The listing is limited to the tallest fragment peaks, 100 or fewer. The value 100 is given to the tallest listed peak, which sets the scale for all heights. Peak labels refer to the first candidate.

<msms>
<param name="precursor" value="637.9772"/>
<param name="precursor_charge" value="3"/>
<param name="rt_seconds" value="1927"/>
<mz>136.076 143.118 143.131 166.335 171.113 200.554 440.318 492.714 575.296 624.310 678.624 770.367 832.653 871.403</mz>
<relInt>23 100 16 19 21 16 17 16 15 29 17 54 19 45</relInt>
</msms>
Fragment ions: [(136.08, "immonium Y"), (143.12, "a2"), (171.11, "b2"), (624.31, "y11 2+"), (770.37, "y13 2+"), (871.40, "y15 2+")]
Candidates, best first:
1. GITTYEAADHYAMDIIK | 60%

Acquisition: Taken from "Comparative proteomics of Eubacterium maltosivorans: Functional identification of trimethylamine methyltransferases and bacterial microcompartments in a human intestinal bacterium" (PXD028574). Origin (species): Eubacterium maltosivorans. Recorded for this sample: material: cells; medium: basal medium with 2.5 g/L peptone and 2.5 g/L yeast extract; treatment: betaine; dose: 20 mM; time: late exponential phase. The sample was digested using trypsin. Peptides were fragmented with HCD and the spectra were recorded on Orbitrap Exploris 480.